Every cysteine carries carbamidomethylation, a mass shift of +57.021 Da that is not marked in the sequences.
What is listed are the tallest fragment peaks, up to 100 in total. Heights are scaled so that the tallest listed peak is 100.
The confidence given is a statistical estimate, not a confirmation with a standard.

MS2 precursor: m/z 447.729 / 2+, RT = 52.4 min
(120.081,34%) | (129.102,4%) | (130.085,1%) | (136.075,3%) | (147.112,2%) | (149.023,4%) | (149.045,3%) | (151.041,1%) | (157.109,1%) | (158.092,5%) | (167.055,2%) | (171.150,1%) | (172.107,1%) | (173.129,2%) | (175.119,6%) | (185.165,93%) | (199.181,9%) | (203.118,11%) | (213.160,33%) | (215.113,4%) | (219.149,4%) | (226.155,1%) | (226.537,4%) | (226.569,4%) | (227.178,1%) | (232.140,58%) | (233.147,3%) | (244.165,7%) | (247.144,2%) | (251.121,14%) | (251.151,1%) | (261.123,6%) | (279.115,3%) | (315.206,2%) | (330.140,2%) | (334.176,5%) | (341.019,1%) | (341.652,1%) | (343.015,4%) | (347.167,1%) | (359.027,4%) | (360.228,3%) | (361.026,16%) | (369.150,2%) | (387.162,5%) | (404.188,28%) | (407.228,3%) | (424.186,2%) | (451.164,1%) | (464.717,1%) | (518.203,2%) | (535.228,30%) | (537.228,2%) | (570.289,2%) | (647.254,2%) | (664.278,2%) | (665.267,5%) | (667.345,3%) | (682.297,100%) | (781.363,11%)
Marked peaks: y6 = 682.297 | a2 = 185.165 | y2 = 232.140 | Imm-F = 120.081 | b2 = 213.160 | y5 = 535.228 | y4 = 404.188 | internal-FM-CO = 251.121 | y7 = 781.363 | y1 = 175.119 | y1-NH3 = 158.092 | y4-NH3 = 387.162 | y6-NH3 = 665.267 | y2-NH3 = 215.113 | internal-VF-CO = 219.149 | b3 = 360.228 | internal-FM = 279.115 | internal-VF = 247.144 | y5-NH3 = 518.203 | y3-NH3 = 330.140 | y3 = 347.167 | y6²⁺ = 341.652 | internal-FMGD = 451.164 | y1-H2O = 157.109
Candidate: LVFMGDGR, probability 99%
Theoretical neutral mass: 893.4429 Da
Bond coverage: 7 of 7
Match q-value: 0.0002
Source protein: Ornithine carbamoyltransferase (argF, A0ABX5QQI8)
Observed mass: 893.443 Da
Order not fixed by the main ion series: none

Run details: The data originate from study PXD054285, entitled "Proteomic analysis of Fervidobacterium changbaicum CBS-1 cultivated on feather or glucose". The sample under study is from Fervidobacterium changbaicum. Conditions of this sample: strain: CBS-1; genome: CP026721. The protease used was trypsin. MS/MS acquired on Orbitrap Exploris 480.